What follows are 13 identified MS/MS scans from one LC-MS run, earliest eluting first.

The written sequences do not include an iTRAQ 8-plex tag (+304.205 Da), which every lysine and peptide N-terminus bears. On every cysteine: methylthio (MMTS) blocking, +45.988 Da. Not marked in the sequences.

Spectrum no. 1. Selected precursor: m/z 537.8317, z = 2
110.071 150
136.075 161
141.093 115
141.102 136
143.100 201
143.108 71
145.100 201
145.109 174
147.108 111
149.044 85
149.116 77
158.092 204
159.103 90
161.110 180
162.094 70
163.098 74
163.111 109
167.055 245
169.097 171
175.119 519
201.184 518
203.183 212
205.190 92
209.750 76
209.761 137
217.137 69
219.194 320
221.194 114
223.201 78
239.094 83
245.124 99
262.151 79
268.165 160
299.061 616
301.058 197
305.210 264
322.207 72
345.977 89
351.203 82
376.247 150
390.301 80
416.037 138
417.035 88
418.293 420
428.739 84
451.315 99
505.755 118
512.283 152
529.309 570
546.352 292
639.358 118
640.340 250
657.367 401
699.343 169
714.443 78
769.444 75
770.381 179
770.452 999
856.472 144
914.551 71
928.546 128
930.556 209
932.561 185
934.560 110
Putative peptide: IQPAVSR [confident, 99%]
Elemental formula: C40[13C]7H83N14[15N]O13
Precursor error: -1.1 ppm
Matched intensity: 31%
Protein: NADH:ubiquinone reductase (non-electrogenic) (LOC123079632, A0A3B6GXN3)
Measured neutral mass: 1073.649 Da
Order not fixed by the main ion series: P3-A4
Assigned peaks:
| m/z | ion |
|---|---|
| 175.119 | y1 |
| 262.151 | y2 |
| 529.309 | y5 |
| 657.367 | y6 |
| 418.293 | b1 |
| 546.352 | b2 |
| 714.443 | b4 |
| 158.092 | y1-17 |
| 245.124 | y2-17 |
| 512.283 | y5-17 |
| 639.358 | y6-18 |
| 640.340 | y6-17 |
| 390.301 | a1 |
| 268.165 | int PAV |
| 305.210 | whole tag |

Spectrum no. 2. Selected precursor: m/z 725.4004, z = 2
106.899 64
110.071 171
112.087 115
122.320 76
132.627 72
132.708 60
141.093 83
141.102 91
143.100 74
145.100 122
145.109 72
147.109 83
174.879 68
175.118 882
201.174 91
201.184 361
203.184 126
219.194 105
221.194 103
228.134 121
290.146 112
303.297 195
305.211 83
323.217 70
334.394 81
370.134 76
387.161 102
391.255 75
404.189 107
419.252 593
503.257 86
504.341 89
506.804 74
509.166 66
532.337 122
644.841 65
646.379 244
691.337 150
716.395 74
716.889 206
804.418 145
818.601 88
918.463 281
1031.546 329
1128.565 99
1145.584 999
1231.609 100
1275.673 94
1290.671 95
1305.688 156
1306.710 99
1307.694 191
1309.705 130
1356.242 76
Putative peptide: NLNLSTVNDR [confident, 99%]
Elemental formula: C53[13C]7H104N19[15N]O21
Precursor error: -1.9 ppm
Matched intensity: 47%
Protein: RRM domain-containing protein (LOC123144811, A0A3B6QF97)
Measured neutral mass: 1448.786 Da
Order not fixed by the main ion series: S5-T6
Assigned peaks:
| m/z | ion |
|---|---|
| 175.118 | y1 |
| 290.146 | y2 |
| 404.189 | y3 |
| 503.257 | y4 |
| 691.337 | y6 |
| 804.418 | y7 |
| 918.463 | y8 |
| 1031.546 | y9 |
| 419.252 | b1 |
| 532.337 | b2 |
| 646.379 | b3 |
| 1275.673 | b9 |
| 387.161 | y3-17 |
| 391.255 | a1 |
| 504.341 | a2 |
| 716.395 | p-18(2+) |
| 716.889 | p-17(2+) |
| 228.134 | int LN |
| 112.087 | imm(R-17) |
| 305.211 | whole tag |

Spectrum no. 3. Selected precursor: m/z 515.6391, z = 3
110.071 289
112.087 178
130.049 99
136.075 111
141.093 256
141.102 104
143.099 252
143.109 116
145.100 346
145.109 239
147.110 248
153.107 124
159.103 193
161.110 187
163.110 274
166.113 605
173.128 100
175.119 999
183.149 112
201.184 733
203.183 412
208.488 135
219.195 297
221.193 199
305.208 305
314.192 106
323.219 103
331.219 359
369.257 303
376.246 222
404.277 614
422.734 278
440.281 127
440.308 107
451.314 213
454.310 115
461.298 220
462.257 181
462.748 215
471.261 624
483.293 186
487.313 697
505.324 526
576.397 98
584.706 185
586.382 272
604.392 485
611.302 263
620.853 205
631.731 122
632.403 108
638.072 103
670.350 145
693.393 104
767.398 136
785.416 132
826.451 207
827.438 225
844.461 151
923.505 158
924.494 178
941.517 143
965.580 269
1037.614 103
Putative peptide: VTVPPLTSDRR [confident, 99%]
Elemental formula: C60[13C]7H117N20[15N]O20
Precursor error: -2.2 ppm
Matched intensity: 48%
Measured neutral mass: 1543.895 Da
Order not fixed by the main ion series: P5-D9
Assigned peaks:
| m/z | ion |
|---|---|
| 175.119 | y1 |
| 331.219 | y2 |
| 166.113 | y2(2+) |
| 844.461 | y7 |
| 422.734 | y7(2+) |
| 941.517 | y8 |
| 471.261 | y8(2+) |
| 404.277 | b1 |
| 505.324 | b2 |
| 604.392 | b3 |
| 314.192 | y2-17 |
| 826.451 | y7-18 |
| 827.438 | y7-17 |
| 923.505 | y8-18 |
| 924.494 | y8-17 |
| 462.257 | y8-18(2+) |
| 462.748 | y8-17(2+) |
| 487.313 | b2-18 |
| 586.382 | b3-18 |
| 576.397 | a3 |
| 611.302 | int PPLTSD |
| 670.350 | int PLTSDR |
| 112.087 | imm(R-17) |

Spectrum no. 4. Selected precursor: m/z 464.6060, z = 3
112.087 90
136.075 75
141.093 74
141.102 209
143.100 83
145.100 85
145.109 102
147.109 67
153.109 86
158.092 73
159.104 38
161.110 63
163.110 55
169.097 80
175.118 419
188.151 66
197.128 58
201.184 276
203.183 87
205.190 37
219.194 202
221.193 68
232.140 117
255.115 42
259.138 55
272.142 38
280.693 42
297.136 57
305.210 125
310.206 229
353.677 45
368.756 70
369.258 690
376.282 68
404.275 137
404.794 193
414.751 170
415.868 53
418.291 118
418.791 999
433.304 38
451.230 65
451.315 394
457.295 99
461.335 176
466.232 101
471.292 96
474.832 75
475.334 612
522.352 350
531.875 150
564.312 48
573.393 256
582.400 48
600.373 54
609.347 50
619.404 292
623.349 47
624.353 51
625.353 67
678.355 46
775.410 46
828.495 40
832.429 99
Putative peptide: VRGPNLFER [confident, 99%]
Elemental formula: C55[13C]7H102N19[15N]O16
Precursor error: -1.9 ppm
Matched intensity: 19%
Measured neutral mass: 1390.796 Da
Order not fixed by the main ion series: F7-E8
Assigned peaks:
| m/z | ion |
|---|---|
| 175.118 | y1 |
| 451.230 | y3 |
| 564.312 | y4 |
| 678.355 | y5 |
| 775.410 | y6 |
| 259.138 | y6(3+) |
| 832.429 | y7 |
| 404.275 | b1 |
| 280.693 | b2(2+) |
| 828.495 | b5 |
| 414.751 | b5(2+) |
| 471.292 | b6(2+) |
| 609.347 | b8(2+) |
| 158.092 | y1-17 |
| 600.373 | b3-17 |
| 376.282 | a1 |
| 112.087 | imm(R-17) |
| 305.210 | whole tag |

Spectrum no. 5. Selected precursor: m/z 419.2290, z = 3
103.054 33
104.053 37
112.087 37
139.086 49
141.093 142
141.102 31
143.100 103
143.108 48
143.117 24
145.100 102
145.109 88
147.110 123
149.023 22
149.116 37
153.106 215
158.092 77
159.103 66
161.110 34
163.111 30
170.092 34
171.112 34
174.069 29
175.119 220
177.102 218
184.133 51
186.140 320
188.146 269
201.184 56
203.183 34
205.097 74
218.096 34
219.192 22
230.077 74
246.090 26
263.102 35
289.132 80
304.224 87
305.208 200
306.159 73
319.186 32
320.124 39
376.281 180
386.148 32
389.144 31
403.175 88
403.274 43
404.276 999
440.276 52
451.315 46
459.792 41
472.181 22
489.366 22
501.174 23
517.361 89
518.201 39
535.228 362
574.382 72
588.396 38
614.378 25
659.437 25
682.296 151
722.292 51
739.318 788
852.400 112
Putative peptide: VIGFDNMR [confident, 99%]
Elemental formula: C48[13C]7H90N15[15N]O15S
Precursor error: -3.6 ppm
Matched intensity: 60%
Measured neutral mass: 1254.665 Da
Order not fixed by the main ion series: D5-N6
Assigned peaks:
| m/z | ion |
|---|---|
| 175.119 | y1 |
| 306.159 | y2 |
| 535.228 | y4 |
| 682.296 | y5 |
| 739.318 | y6 |
| 852.400 | y7 |
| 404.276 | b1 |
| 517.361 | b2 |
| 574.382 | b3 |
| 158.092 | y1-17 |
| 289.132 | y2-17 |
| 403.175 | y3-17 |
| 518.201 | y4-17 |
| 722.292 | y6-17 |
| 376.281 | a1 |
| 489.366 | a2 |
| 143.117 | int IG-28 |
| 171.112 | int IG |
| 177.102 | int GF-28 |
| 205.097 | int GF |
| 218.096 | int NM-28 |
| 230.077 | int DN |
| 246.090 | int NM |
| 263.102 | int FD |
| 320.124 | int GFD |
| 104.053 | imm(M) |
| 112.087 | imm(R-17) |

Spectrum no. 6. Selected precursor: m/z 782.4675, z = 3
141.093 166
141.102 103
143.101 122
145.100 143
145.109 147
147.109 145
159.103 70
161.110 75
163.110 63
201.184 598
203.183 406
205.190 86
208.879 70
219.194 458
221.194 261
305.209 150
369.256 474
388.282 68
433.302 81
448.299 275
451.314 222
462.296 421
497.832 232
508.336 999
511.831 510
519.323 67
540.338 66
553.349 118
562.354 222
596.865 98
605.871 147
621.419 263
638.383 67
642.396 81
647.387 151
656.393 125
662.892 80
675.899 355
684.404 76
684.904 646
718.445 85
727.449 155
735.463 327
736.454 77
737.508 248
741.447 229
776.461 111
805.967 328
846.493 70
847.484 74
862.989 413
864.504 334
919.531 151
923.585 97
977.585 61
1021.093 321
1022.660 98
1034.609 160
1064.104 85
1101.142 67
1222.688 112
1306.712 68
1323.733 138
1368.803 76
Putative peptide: KWVTSTGIENIGK [confident, 99%]
Elemental formula: C85[13C]21H177N26[15N]3O29
Precursor error: -3.2 ppm
Matched intensity: 63%
Measured neutral mass: 2344.381 Da
Order not fixed by the main ion series: none
Assigned peaks:
| m/z | ion |
|---|---|
| 451.314 | y1 |
| 508.336 | y2 |
| 621.419 | y3 |
| 735.463 | y4 |
| 864.504 | y5 |
| 977.585 | y6 |
| 1034.609 | y7 |
| 1222.688 | y9 |
| 1323.733 | y10 |
| 737.508 | b1 |
| 369.256 | b1(2+) |
| 923.585 | b2 |
| 462.296 | b2(2+) |
| 1022.660 | b3 |
| 511.831 | b3(2+) |
| 562.354 | b4(2+) |
| 605.871 | b5(2+) |
| 656.393 | b6(2+) |
| 1368.803 | b7 |
| 684.904 | b7(2+) |
| 741.447 | b8(2+) |
| 805.967 | b9(2+) |
| 862.989 | b10(2+) |
| 919.531 | b11(2+) |
| 433.302 | y1-18 |
| 846.493 | y5-18 |
| 847.484 | y5-17 |
| 1306.712 | y10-17 |
| 553.349 | b4-18(2+) |
| 596.865 | b5-18(2+) |
| 647.387 | b6-18(2+) |
| 675.899 | b7-18(2+) |
| 776.461 | p-18(3+) |
| 305.209 | whole tag |

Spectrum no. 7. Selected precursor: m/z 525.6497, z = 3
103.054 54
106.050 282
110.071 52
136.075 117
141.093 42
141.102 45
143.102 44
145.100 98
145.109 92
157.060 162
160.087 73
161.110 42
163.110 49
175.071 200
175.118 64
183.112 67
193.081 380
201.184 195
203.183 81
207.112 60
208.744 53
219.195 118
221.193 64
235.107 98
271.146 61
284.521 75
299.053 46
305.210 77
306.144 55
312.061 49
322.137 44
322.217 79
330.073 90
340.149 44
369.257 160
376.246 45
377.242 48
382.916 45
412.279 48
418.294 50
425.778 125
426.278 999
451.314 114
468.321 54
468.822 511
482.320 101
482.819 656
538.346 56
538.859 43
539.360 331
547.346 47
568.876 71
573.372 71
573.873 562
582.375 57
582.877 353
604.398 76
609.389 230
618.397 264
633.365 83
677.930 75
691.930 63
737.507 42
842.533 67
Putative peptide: KNILSAFSS [confident, 99%]
Elemental formula: C57[13C]14H119N17[15N]2O20
Precursor error: -1.0 ppm
Matched intensity: 57%
Measured neutral mass: 1573.927 Da
Order not fixed by the main ion series: none
Assigned peaks:
| m/z | ion |
|---|---|
| 106.050 | y1 |
| 193.081 | y2 |
| 340.149 | y3 |
| 737.507 | b1 |
| 369.257 | b1(2+) |
| 426.278 | b2(2+) |
| 482.819 | b3(2+) |
| 539.360 | b4(2+) |
| 582.877 | b5(2+) |
| 618.397 | b6(2+) |
| 691.930 | b7(2+) |
| 175.071 | y2-18 |
| 322.137 | y3-18 |
| 573.873 | b5-18(2+) |
| 609.389 | b6-18(2+) |
| 207.112 | int FS-28 |
| 235.107 | int FS |
| 306.144 | int SAF |
| 305.210 | whole tag |

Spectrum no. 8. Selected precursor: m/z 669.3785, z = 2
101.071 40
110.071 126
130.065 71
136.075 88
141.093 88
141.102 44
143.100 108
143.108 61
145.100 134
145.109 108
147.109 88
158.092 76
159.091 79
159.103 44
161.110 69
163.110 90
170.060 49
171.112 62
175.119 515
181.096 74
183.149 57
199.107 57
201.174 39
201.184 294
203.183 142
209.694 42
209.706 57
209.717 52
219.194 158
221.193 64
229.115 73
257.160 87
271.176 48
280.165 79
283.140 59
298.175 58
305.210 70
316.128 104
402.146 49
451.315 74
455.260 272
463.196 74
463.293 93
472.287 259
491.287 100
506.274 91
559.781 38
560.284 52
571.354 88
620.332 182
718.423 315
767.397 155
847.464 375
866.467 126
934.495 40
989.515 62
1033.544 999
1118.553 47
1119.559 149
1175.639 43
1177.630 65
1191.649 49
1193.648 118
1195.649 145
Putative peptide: WEFVPTVR [confident, 99%]
Elemental formula: C57[13C]7H96N15[15N]O15
Precursor error: -1.6 ppm
Matched intensity: 38%
Measured neutral mass: 1336.742 Da
Order not fixed by the main ion series: P5-V7
Assigned peaks:
| m/z | ion |
|---|---|
| 175.119 | y1 |
| 472.287 | y4 |
| 571.354 | y5 |
| 718.423 | y6 |
| 847.464 | y7 |
| 491.287 | b1 |
| 620.332 | b2 |
| 767.397 | b3 |
| 866.467 | b4 |
| 158.092 | y1-17 |
| 257.160 | y2-17 |
| 455.260 | y4-17 |
| 463.293 | a1 |
| 280.165 | int VPT-18 |
| 298.175 | int VPT |
| 159.091 | imm(W) |
| 305.210 | whole tag |

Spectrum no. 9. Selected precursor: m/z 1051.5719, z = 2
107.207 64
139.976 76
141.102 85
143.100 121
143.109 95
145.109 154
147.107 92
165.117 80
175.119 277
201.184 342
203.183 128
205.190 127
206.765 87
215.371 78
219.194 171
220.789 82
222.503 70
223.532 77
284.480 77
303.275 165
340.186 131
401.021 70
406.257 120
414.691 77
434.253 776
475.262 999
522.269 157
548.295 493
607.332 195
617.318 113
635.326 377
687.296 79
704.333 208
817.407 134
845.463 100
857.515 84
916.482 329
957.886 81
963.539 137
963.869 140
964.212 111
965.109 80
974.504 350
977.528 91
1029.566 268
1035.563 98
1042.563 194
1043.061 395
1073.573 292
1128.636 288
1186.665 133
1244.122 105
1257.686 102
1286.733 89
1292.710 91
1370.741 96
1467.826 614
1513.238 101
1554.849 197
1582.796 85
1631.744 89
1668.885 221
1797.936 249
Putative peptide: ENSPLEVIVINDSGGVR [confident, 99%]
Elemental formula: C83[13C]7H152N25[15N]O31
Precursor error: -1.4 ppm
Matched intensity: 65%
Measured neutral mass: 2101.129 Da
Order not fixed by the main ion series: N11-D12, S13-V16
Assigned peaks:
| m/z | ion |
|---|---|
| 175.119 | y1 |
| 475.262 | y5 |
| 704.333 | y7 |
| 817.407 | y8 |
| 916.482 | y9 |
| 1029.566 | y10 |
| 1128.636 | y11 |
| 1257.686 | y12 |
| 1370.741 | y13 |
| 1467.826 | y14 |
| 1554.849 | y15 |
| 1668.885 | y16 |
| 434.253 | b1 |
| 548.295 | b2 |
| 635.326 | b3 |
| 845.463 | b5 |
| 974.504 | b6 |
| 1073.573 | b7 |
| 1186.665 | b8 |
| 687.296 | y7-17 |
| 617.318 | b3-18 |
| 406.257 | a1 |
| 607.332 | a3 |
| 1042.563 | p-18(2+) |
| 1043.061 | p-17(2+) |
| 340.186 | int PLE |

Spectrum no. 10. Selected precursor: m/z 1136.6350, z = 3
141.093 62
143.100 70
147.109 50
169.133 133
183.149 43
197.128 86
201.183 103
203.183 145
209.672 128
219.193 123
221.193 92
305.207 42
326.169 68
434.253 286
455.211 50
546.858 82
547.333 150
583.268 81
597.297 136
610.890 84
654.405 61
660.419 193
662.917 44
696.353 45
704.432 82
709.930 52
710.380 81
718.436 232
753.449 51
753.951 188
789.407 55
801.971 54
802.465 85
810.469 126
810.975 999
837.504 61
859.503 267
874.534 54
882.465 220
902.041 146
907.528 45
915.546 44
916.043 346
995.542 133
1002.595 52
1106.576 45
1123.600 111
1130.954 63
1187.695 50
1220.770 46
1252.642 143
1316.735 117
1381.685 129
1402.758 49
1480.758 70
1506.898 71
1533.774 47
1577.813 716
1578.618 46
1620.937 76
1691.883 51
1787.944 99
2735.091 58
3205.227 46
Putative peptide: ELLKQSQANPLPVEEQIATIYTGTR [confident, 99%]
Elemental formula: C137[13C]14H251N39[15N]2O47
Precursor error: -2.6 ppm
Matched intensity: 74%
Measured neutral mass: 3406.883 Da
Order not fixed by the main ion series: A18-T19, Y21-R25
Assigned peaks:
| m/z | ion |
|---|---|
| 597.297 | y5 |
| 710.380 | y6 |
| 882.465 | y8 |
| 995.542 | y9 |
| 1123.600 | y10 |
| 1252.642 | y11 |
| 1381.685 | y12 |
| 1480.758 | y13 |
| 1577.813 | y14 |
| 789.407 | y14(2+) |
| 1787.944 | y16 |
| 434.253 | b1 |
| 547.333 | b2 |
| 660.419 | b3 |
| 546.858 | b4(2+) |
| 1220.770 | b5 |
| 610.890 | b5(2+) |
| 654.405 | b6(2+) |
| 718.436 | b7(2+) |
| 1506.898 | b8 |
| 753.951 | b8(2+) |
| 1620.937 | b9 |
| 810.975 | b9(2+) |
| 859.503 | b10(2+) |
| 916.043 | b11(2+) |
| 1106.576 | y10-17 |
| 709.930 | b7-17(2+) |
| 801.971 | b9-18(2+) |
| 802.465 | b9-17(2+) |
| 907.528 | b11-17(2+) |
| 1130.954 | p-17(3+) |
| 169.133 | int PV-28 |
| 197.128 | int PV |
| 326.169 | int PVE |
| 455.211 | int PVEE |
| 583.268 | int PVEEQ |
| 696.353 | int PVEEQI |

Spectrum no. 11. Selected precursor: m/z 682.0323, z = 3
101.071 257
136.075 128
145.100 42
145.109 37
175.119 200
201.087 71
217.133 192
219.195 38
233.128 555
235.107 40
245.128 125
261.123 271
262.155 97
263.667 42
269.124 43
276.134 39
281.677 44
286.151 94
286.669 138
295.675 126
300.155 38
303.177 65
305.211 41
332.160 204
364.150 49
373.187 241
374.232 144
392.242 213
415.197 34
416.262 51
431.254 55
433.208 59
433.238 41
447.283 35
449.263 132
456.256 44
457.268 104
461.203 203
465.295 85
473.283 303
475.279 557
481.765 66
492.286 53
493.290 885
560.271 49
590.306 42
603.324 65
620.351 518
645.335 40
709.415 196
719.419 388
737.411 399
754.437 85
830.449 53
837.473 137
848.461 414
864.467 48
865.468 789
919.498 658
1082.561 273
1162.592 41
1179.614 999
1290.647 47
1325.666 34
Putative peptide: STPFQPYAEVFGLQR [confident, 99%]
Elemental formula: C88[13C]7H142N23[15N]O26
Precursor error: +0.9 ppm
Matched intensity: 88%
Measured neutral mass: 2043.075 Da
Order not fixed by the main ion series: P3-F4
Assigned peaks:
| m/z | ion |
|---|---|
| 175.119 | y1 |
| 303.177 | y2 |
| 416.262 | y3 |
| 473.283 | y4 |
| 620.351 | y5 |
| 719.419 | y6 |
| 848.461 | y7 |
| 919.498 | y8 |
| 1082.561 | y9 |
| 1179.614 | y10 |
| 590.306 | y10(2+) |
| 392.242 | b1 |
| 493.290 | b2 |
| 737.411 | b4 |
| 865.468 | b5 |
| 1325.666 | b9 |
| 286.151 | y2-17 |
| 456.256 | y4-17 |
| 603.324 | y5-17 |
| 830.449 | y7-18 |
| 1162.592 | y10-17 |
| 1290.647 | y11-17 |
| 645.335 | y11-18(2+) |
| 475.279 | b2-18 |
| 465.295 | a2 |
| 709.415 | a4 |
| 837.473 | a5 |
| 201.087 | int AE |
| 217.133 | int PF-28 |
| 233.128 | int PY-28 |
| 235.107 | int YA |
| 245.128 | int PF |
| 261.123 | int PY |
| 276.134 | int FQ |
| 300.155 | int AEV |
| 332.160 | int PYA |
| 364.150 | int YAE |
| 373.187 | int PFQ |
| 433.208 | int EVFG |
| 461.203 | int PYAE |
| 560.271 | int PYAEV |
| 101.071 | imm(Q) |
| 136.075 | imm(Y) |
| 305.211 | whole tag |

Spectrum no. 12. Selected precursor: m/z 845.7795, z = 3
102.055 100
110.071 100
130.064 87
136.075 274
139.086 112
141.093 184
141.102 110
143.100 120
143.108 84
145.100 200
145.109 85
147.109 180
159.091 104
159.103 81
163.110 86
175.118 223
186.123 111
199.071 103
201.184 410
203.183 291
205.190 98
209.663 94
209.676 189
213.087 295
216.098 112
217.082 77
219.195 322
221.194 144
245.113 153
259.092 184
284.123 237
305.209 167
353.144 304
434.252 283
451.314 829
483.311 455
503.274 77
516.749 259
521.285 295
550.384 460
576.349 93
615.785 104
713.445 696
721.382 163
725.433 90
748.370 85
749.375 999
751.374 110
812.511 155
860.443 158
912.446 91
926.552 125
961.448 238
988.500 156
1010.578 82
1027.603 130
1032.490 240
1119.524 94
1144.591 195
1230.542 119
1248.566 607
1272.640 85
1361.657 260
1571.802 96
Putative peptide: ESPMPDASELFTNVYVK [confident, 99%]
Elemental formula: C100[13C]14H179N25[15N]2O35S
Precursor error: -0.8 ppm
Matched intensity: 54%
Measured neutral mass: 2534.317 Da
Order not fixed by the main ion series: P3-M4, P5-D6
Assigned peaks:
| m/z | ion |
|---|---|
| 451.314 | y1 |
| 550.384 | y2 |
| 713.445 | y3 |
| 812.511 | y4 |
| 926.552 | y5 |
| 1027.603 | y6 |
| 434.252 | b1 |
| 521.285 | b2 |
| 749.375 | b4 |
| 961.448 | b6 |
| 1032.490 | b7 |
| 1119.524 | b8 |
| 1248.566 | b9 |
| 1361.657 | b10 |
| 1010.578 | y6-17 |
| 503.274 | b2-18 |
| 1230.542 | b9-18 |
| 721.382 | a4 |
| 199.071 | int SE-18 |
| 213.087 | int PD |
| 216.098 | int TN |
| 217.082 | int SE |
| 284.123 | int PDA |
| 102.055 | imm(E) |
| 136.075 | imm(Y) |
| 305.209 | whole tag |

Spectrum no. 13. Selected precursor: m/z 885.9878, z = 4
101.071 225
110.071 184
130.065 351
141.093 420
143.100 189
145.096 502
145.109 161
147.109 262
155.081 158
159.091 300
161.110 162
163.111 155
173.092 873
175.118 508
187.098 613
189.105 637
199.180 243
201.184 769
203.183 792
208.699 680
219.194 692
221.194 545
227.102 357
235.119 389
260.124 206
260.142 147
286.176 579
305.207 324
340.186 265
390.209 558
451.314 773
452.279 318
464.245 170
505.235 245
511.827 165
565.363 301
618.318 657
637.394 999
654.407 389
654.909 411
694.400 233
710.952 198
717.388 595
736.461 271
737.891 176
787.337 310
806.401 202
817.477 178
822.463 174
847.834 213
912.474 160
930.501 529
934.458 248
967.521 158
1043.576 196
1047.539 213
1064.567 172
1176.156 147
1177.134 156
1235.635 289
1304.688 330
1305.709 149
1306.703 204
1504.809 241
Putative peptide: FLEQQNQVLQTKWELLQQVDTSTR [fairly confident, 90%]
Elemental formula: C143[13C]14H254N42[15N]2O48
Precursor error: +0.7 ppm
Matched intensity: 14%
Protein: Keratin, type II cytoskeletal 1 (KRT1, P04264)
Measured neutral mass: 3539.922 Da
Order not fixed by the main ion series: Q5-N6, Q7-L15, Q18-D20, T21-T23
Assigned peaks:
| m/z | ion |
|---|---|
| 175.118 | y1 |
| 464.245 | y4 |
| 806.401 | y7 |
| 934.458 | y8 |
| 1047.539 | y9 |
| 452.279 | b1 |
| 565.363 | b2 |
| 694.400 | b3 |
| 822.463 | b4 |
| 1064.567 | b6 |
| 101.071 | imm(Q) |
| 159.091 | imm(W) |

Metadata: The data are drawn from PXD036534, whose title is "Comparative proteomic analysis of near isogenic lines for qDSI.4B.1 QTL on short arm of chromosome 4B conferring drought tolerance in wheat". This one is from Triticum aestivum. Near-isogenic wheat lines differing at the drought tolerance QTL qDSI.4B.1 on chromosome 4BS (tolerant versus susceptible isolines) were grown under well-watered or drought stress conditions, and flag leaves were sampled 7 days after anthesis. Leaf proteomes were compared by iTRAQ 8-plex labelling to find proteins behind the tolerance, with three biological replicates. Digestion protease: trypsin. Instrument used: Q Exactive HF.